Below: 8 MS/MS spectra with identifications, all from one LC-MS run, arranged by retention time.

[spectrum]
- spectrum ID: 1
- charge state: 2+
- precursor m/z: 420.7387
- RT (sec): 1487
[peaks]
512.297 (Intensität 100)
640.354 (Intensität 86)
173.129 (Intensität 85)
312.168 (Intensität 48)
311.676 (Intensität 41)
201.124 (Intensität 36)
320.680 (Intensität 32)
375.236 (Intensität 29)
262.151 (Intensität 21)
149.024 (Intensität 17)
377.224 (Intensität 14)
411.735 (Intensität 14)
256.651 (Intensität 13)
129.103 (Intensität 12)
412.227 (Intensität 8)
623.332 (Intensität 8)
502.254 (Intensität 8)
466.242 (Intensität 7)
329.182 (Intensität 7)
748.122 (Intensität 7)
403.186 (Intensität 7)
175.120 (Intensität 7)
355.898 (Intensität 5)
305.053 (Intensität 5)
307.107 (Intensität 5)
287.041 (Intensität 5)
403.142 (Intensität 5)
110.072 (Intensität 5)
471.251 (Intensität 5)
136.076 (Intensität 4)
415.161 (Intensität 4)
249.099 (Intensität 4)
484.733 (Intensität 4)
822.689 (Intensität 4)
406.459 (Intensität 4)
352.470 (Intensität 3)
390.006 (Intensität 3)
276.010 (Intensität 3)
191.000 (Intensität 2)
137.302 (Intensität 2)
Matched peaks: y_1 = 175.120 | y_2 = 262.151 | y_3 = 375.236 | y_4 = 512.297 | y_4++ = 256.651 | y_5 = 640.354 | y_5++ = 320.680 | y_6++ = 377.224 | b_2 = 201.124 | b_3 = 329.182 | b_4 = 466.242 | y_5-NH3 = 623.332 | y_5-H2O++ = 311.676 | y_5-NH3++ = 312.168 | a_2 = 173.129 | precursor-H2O++ = 411.735 | precursor-NH3++ = 412.227 | Imm-H = 110.072
Peptide candidates:
1. SLQHLSR 0.99
Observed mass: 839.463 Da

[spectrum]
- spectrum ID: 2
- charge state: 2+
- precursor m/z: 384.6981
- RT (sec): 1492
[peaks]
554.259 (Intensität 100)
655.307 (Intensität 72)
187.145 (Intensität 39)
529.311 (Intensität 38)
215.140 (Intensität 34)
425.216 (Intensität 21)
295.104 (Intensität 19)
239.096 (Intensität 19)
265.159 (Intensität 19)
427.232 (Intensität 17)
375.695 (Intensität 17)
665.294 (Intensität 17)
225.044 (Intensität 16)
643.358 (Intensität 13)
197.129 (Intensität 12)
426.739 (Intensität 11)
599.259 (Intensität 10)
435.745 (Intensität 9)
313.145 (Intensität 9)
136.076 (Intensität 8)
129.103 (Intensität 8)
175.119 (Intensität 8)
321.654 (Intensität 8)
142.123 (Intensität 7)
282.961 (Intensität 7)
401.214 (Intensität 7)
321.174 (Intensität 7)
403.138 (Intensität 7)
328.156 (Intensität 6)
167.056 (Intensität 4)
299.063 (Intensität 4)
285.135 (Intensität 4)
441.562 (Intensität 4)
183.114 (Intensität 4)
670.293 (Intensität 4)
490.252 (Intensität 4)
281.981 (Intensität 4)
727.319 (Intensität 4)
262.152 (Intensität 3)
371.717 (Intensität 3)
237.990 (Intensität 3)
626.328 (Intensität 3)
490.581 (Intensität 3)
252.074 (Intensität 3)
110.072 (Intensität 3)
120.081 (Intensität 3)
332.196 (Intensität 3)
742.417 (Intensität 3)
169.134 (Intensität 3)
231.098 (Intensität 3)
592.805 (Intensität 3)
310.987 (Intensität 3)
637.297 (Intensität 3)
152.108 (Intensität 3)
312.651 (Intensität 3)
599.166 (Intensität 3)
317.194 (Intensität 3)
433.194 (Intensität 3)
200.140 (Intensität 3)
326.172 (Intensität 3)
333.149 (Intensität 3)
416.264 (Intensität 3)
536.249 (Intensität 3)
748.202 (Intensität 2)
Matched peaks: y_1 = 175.119 | y_2 = 262.152 | y_3 = 425.216 | y_4 = 554.259 | y_5 = 655.307 | y_5++ = 328.156 | b_2 = 215.140 | y_4-H2O = 536.249 | y_5-H2O = 637.297 | b_2-H2O = 197.129 | b_3-H2O = 326.172 | a_2 = 187.145 | precursor-H2O++ = 375.695 | internal TE = 231.098 | Imm-Y = 136.076
Peptide candidates:
1. LTEYSR 0.99
Observed mass: 767.382 Da

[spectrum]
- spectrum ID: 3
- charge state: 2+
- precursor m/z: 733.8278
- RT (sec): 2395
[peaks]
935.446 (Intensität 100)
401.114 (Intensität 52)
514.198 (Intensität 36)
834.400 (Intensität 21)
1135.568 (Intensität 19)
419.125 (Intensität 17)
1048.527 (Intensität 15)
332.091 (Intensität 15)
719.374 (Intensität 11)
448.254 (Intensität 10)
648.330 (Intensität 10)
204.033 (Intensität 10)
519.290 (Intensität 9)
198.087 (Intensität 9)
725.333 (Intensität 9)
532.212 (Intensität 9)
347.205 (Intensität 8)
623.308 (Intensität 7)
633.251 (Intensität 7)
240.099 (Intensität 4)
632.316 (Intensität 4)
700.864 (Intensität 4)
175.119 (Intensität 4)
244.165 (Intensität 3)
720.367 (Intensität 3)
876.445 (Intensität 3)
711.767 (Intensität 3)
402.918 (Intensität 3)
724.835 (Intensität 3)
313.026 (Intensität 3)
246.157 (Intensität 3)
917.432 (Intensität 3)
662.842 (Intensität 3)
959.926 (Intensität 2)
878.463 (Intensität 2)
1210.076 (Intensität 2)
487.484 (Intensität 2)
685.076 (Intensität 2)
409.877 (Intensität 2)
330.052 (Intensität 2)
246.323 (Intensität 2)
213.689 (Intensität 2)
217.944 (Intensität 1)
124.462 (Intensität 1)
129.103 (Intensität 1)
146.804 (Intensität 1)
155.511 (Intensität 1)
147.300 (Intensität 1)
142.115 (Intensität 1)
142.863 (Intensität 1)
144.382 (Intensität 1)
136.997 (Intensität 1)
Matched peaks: y_1 = 175.119 | y_2 = 246.157 | y_3 = 347.205 | y_4 = 448.254 | y_5 = 519.290 | y_6 = 648.330 | y_7 = 719.374 | y_8 = 834.400 | y_9 = 935.446 | y_10 = 1048.527 | y_11 = 1135.568 | y_12++ = 632.316 | b_4 = 532.212 | y_9-H2O = 917.432 | y_12-H2O++ = 623.308 | precursor-H2O++ = 724.835
Peptide candidates:
1. [+43.0058]-C[+57.0215]QSITDAEATTAR 0.90
Observed mass: 1465.641 Da

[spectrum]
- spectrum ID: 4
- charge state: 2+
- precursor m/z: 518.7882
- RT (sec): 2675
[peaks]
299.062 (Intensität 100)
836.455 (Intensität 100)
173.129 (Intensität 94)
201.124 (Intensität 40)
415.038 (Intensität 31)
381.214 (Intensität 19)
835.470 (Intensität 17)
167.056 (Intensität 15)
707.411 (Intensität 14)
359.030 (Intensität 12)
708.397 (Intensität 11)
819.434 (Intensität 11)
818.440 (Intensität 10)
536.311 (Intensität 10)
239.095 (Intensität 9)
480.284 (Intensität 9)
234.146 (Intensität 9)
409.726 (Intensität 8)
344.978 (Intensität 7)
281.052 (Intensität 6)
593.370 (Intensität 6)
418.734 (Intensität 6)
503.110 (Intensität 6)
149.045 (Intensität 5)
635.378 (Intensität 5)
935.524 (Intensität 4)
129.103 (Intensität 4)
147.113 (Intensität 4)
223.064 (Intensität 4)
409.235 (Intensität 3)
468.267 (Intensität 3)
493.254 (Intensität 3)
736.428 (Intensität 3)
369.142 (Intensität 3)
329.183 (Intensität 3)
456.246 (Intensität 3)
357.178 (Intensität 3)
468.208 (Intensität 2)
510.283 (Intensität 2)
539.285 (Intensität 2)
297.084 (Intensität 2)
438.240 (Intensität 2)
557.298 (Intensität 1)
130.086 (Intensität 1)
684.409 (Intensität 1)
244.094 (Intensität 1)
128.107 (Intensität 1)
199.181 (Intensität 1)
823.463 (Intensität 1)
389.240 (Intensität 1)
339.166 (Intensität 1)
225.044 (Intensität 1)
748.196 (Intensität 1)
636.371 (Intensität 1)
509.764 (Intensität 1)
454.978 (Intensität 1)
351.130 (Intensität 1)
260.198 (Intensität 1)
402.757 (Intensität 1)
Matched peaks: y_1 = 147.113 | y_2 = 234.146 | y_3 = 381.214 | y_4 = 480.284 | y_5 = 593.370 | y_6 = 708.397 | y_7 = 836.455 | y_7++ = 418.734 | y_8 = 935.524 | y_8++ = 468.267 | b_2 = 201.124 | b_3 = 329.183 | b_5 = 557.298 | y_1-H2O = 129.103 | y_1-NH3 = 130.086 | y_7-H2O = 818.440 | y_7-NH3 = 819.434 | y_7-H2O++ = 409.726 | b_5-H2O = 539.285 | a_2 = 173.129 | precursor-NH3++ = 510.283 | internal QN[+0.9840] = 244.094 | internal QN[+0.9840]L = 357.178 | internal VQN[+0.9840]L = 456.246
Peptide candidates:
1. TVQN[+0.9840]LVFSK 0.85
2. TVQ[+0.9840]NLVFSK 0.10
Observed mass: 1035.562 Da

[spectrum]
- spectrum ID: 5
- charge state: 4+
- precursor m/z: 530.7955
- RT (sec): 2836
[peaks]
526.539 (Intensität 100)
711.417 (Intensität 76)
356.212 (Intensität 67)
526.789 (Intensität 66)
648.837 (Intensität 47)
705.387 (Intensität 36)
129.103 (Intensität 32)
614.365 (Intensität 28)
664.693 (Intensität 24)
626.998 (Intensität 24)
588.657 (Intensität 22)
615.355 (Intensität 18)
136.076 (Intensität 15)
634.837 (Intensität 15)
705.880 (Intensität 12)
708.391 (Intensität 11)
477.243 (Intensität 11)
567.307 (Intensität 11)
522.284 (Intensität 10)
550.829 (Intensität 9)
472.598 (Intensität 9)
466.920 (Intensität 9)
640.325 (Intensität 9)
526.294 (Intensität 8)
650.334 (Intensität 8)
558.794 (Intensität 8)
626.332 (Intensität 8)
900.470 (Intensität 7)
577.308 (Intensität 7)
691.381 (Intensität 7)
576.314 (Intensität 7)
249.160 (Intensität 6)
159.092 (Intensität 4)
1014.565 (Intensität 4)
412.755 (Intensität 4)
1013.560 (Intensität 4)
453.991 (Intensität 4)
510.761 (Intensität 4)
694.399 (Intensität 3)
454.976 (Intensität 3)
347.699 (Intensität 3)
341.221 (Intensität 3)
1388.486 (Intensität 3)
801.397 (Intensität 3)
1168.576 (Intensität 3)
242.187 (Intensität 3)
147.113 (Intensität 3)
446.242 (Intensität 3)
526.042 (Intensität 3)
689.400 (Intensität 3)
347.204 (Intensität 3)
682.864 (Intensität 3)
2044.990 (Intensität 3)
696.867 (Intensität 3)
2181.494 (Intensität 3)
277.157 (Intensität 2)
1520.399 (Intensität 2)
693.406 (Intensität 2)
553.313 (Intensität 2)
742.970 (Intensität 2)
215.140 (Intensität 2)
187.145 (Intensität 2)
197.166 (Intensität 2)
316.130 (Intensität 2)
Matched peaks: y_1 = 147.113 | y_5 = 614.365 | y_6 = 711.417 | y_6++ = 356.212 | y_7++ = 412.755 | y_9++ = 550.829 | y_10++ = 615.355 | y_11++ = 708.391 | y_11+++ = 472.598 | y_14+++ = 588.657 | y_15+++ = 626.998 | y_16+++ = 664.693 | b_2 = 242.187 | b_7++ = 446.242 | b_8++ = 510.761 | b_9++ = 567.307 | b_10++ = 648.837 | y_1-H2O = 129.103 | y_6-NH3 = 694.399 | y_6-NH3++ = 347.699 | b_9-NH3++ = 558.794 | b_10-NH3++ = 640.325 | b_11-NH3++ = 696.867 | precursor-H2O++++ = 526.294 | precursor-NH3++++ = 526.539 | internal LY-CO = 249.160 | internal LY = 277.157 | internal WE = 316.130 | Imm-Y = 136.076 | Imm-W = 159.092 | precursor-NH3++++ 13C = 526.789
Peptide candidates:
1. KLDYGKWELYIPPKQNK 0.99
Observed mass: 2119.153 Da

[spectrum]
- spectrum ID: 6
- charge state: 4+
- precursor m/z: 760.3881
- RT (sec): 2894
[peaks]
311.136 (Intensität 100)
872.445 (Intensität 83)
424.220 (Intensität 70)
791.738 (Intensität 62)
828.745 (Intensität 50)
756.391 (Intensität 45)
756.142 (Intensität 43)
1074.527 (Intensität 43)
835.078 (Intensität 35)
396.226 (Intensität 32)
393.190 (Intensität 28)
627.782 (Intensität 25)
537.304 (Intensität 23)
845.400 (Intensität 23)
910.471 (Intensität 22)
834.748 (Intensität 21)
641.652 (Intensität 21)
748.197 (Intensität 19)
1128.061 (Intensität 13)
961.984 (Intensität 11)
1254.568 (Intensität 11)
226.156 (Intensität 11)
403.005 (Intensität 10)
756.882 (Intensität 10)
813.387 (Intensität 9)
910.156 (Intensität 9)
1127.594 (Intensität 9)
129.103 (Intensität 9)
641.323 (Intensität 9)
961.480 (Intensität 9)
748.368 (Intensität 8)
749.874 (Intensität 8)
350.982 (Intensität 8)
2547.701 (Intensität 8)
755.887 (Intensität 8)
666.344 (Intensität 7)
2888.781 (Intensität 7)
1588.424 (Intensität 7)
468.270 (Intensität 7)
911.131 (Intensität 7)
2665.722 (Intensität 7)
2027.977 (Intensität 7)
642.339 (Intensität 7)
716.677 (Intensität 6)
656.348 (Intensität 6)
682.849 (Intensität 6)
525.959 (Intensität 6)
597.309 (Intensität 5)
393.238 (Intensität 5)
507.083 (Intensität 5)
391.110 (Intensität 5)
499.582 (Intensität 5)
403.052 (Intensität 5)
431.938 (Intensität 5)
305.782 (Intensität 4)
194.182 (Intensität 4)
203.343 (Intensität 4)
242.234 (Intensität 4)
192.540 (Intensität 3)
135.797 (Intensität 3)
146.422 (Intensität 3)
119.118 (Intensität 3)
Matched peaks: y_4 = 468.270 | y_5 = 597.309 | y_7++ = 393.190 | y_11 = 1254.568 | y_11++ = 627.782 | y_13++ = 748.368 | y_17++ = 961.480 | y_17+++ = 641.323 | y_19++ = 1074.527 | y_19+++ = 716.677 | y_21+++ = 791.738 | y_22+++ = 834.748 | y_23+++ = 872.445 | b_3 = 311.136 | b_4 = 424.220 | b_5 = 537.304 | b_6 = 666.344 | b_20++ = 1127.594 | b_12-H2O++ = 642.339 | a_4 = 396.226 | precursor-H2O++++ = 755.887 | precursor-NH3++++ = 756.142 | internal PK = 226.156 | precursor-NH3++++ 13C = 756.391 | y_22+++ 13C = 835.078 | y_17++ 13C = 961.984
Peptide candidates:
1. [-17.0265]-QAQILEPKPEPSLEIKPEQDGMEHVGR 0.90
Observed mass: 3037.523 Da

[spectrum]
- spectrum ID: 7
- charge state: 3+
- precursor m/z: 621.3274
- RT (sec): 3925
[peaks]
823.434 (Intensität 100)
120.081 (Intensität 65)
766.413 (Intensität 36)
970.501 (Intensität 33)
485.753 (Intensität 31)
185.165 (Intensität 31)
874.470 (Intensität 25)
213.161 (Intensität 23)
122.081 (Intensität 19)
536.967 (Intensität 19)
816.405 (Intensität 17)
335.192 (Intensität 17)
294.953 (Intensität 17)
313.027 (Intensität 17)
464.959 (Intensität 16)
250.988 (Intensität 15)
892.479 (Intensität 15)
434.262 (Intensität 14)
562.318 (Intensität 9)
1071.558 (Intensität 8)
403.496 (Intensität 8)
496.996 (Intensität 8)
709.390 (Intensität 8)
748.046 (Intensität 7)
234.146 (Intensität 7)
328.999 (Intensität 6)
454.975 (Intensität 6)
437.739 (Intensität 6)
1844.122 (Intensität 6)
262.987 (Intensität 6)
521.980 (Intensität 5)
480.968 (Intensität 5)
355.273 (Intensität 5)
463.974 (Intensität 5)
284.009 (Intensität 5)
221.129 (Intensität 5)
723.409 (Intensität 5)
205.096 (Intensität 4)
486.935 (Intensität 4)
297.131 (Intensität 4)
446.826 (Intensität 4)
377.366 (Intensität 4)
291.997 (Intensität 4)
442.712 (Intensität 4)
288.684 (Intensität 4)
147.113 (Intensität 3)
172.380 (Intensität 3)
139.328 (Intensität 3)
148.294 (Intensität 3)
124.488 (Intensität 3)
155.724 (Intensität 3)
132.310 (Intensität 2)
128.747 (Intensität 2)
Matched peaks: y_1 = 147.113 | y_2 = 234.146 | y_3 = 335.192 | y_4 = 434.262 | y_5 = 562.318 | y_6 = 709.390 | y_7 = 766.413 | y_8 = 823.434 | y_9 = 970.501 | y_9++ = 485.753 | y_10 = 1071.558 | b_2 = 213.161 | b_9 = 892.479 | y_16-H2O++ = 816.405 | b_9-H2O = 874.470 | a_2 = 185.165 | internal FG = 205.096 | Imm-F = 120.081
Peptide candidates:
1. VLGLSSSFTFGGFQVTSK 0.99
Observed mass: 1860.960 Da

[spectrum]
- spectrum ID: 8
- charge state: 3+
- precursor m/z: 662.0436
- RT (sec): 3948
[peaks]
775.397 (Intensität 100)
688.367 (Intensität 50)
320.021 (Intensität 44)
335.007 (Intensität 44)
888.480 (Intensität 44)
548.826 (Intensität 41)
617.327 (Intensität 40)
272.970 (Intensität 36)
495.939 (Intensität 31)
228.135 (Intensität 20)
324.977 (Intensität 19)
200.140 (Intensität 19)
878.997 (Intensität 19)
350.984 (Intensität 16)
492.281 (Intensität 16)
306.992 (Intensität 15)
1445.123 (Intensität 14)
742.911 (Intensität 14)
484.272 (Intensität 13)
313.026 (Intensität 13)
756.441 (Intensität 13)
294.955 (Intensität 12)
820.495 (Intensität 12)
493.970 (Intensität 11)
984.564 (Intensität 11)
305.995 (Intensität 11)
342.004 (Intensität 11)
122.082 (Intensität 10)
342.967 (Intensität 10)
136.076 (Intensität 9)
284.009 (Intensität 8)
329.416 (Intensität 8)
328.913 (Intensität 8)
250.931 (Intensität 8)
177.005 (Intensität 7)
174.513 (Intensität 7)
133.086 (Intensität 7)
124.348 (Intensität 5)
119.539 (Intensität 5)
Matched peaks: y_5 = 617.327 | y_6 = 688.367 | y_7 = 775.397 | y_8 = 888.480 | y_16++ = 878.997 | b_2 = 228.135 | b_8 = 820.495 | b_5-NH3 = 492.281 | a_2 = 200.140 | Imm-Y = 136.076
Peptide candidates:
1. QVPALTPLYLLSAAEEIR 0.90
Observed mass: 1983.109 Da

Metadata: The specimen is from Homo sapiens. Protein digestion was performed with trypsin. The spectra were recorded with HCD fragmentation.